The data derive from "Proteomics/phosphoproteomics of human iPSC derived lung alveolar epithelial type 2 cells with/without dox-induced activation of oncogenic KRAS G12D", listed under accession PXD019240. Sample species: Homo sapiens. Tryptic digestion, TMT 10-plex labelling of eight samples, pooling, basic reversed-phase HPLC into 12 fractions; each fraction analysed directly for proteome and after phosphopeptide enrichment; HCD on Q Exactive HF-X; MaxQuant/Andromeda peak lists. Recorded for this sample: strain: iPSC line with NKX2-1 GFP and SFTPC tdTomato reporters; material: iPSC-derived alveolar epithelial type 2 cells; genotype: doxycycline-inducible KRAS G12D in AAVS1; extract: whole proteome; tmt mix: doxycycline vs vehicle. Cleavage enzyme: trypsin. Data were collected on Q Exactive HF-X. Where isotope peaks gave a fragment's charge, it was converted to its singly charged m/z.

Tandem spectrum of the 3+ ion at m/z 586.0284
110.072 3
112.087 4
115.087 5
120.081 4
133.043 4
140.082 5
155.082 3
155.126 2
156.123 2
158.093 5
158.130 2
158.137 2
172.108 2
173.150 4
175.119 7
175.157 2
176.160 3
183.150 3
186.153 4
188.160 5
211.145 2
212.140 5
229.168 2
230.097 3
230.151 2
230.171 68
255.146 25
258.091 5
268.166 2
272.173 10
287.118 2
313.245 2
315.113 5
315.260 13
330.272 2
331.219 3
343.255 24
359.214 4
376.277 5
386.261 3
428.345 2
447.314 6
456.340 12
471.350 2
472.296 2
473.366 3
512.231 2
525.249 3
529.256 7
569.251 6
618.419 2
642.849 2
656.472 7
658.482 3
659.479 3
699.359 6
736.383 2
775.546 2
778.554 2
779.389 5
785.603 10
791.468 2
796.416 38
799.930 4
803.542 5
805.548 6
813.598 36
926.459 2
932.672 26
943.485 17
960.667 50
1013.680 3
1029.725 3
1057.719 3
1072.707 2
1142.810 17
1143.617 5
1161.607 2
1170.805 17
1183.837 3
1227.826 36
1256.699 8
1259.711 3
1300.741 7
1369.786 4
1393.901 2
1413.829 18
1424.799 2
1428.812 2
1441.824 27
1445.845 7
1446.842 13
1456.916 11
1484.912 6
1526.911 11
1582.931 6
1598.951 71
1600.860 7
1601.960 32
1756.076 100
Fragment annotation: 175.119 = y1+ +R, 272.173 = y2+ +P, 529.256 = y4+ +PC(+57.02), 699.359 = y6+ +LG, 796.416 = y7+ +P, 943.485 = y8+ +F, 1300.741 = y9+ +K(+229.16), 1413.829 = y10+ +L, 343.255 = b1+ +(+229.16)-L, 456.340 = b2+ +L, 813.598 = b3+ +K(+229.16), 960.667 = b4+ +F, 1057.719 = b5+ +P, 1170.805 = b6+ +L, 1227.826 = b7+ +G, 1484.912 = b9+ +PC(+57.02), 158.093 = y1-NH3+, 255.146 = y2-NH3+, 512.231 = y4-NH3+, 569.251 = y5-NH3+, 779.389 = y7-NH3+, 926.459 = y8-NH3+, 315.260 = a1+, 428.345 = a2+, 785.603 = a3+, 932.672 = a4+, 1029.725 = a5+, 1142.810 = a6+, 1456.916 = a9+, 1756.076 = p+, 268.166 = int(PLG), 315.113 = int(GPC(+57.02)), 525.249 = int(PLGPC(+57.02)), 618.419 = int(LK(+229.16)F), 112.087 = immonium R-NH3, 120.081 = immonium F, 133.043 = immonium C(cam), 230.171 = cleaved tag
Proposed peptide: (+229.16)-LLK(+229.16)FPLGPC(+57.02)PR, 99%
Theoretical neutral mass: 1755.0635 Da; Precursor error: -0.1 ppm; Intensity explained: 64%; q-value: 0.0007; From protein: Lysosomal acid phosphatase (ACP2, P11117); Position in protein: 151-161; Species: Homo sapiens; Neutral mass: 1755.063 Da; Order not fixed by the main ion series: P8-C9